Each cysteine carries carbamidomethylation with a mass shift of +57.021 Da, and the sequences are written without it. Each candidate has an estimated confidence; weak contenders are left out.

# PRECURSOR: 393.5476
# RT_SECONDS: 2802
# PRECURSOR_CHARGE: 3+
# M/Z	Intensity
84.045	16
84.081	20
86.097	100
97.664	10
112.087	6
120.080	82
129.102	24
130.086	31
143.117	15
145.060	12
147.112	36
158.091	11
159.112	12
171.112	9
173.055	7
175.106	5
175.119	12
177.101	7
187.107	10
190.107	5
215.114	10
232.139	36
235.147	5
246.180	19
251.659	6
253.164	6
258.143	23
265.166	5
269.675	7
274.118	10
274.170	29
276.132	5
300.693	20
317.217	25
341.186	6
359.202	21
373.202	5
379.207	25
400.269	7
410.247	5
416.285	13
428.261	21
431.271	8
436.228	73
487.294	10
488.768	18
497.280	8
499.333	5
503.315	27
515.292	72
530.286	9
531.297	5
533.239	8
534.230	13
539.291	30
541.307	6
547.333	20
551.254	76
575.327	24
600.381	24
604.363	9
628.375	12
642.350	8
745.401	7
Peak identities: 86.097 is L/I immonium | 112.087 is R-NH3 immonium | 120.080 is F immonium | 143.117 is internal GI-CO | 145.060 is internal N(+0.98)G-CO | 158.091 is y1-NH3 | 171.112 is internal GI | 173.055 is internal N(+0.98)G | 175.106 is a2 | 175.119 is y1 | 190.107 is y3 2+ | 215.114 is y2-NH3 | 232.139 is y2 | 276.132 is y5 2+ | 359.202 is b3 | 379.207 is y3 | 436.228 is y4 | 487.294 is a5 | 488.768 is y9 2+ | 497.280 is b5-H2O | 515.292 is b5 | 530.286 is y10-H2O 2+ | 534.230 is y5-NH3 | 539.291 is y10 2+ | 551.254 is y5 | 600.381 is a6 | 628.375 is b6
Possible sequences:
- TTRVGIN(+0.98)GFGR, 0.99
Mass error: +0.5 ppm | Residues whose order the peaks leave open: V4-G5

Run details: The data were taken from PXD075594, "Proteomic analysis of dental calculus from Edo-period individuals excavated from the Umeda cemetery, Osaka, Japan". Sample conditions: organism: Homo sapiens; material: dental calculus (archaeological). The proteins underwent trypsin digestion. Instrument and fragmentation method: Q Exactive Plus, HCD.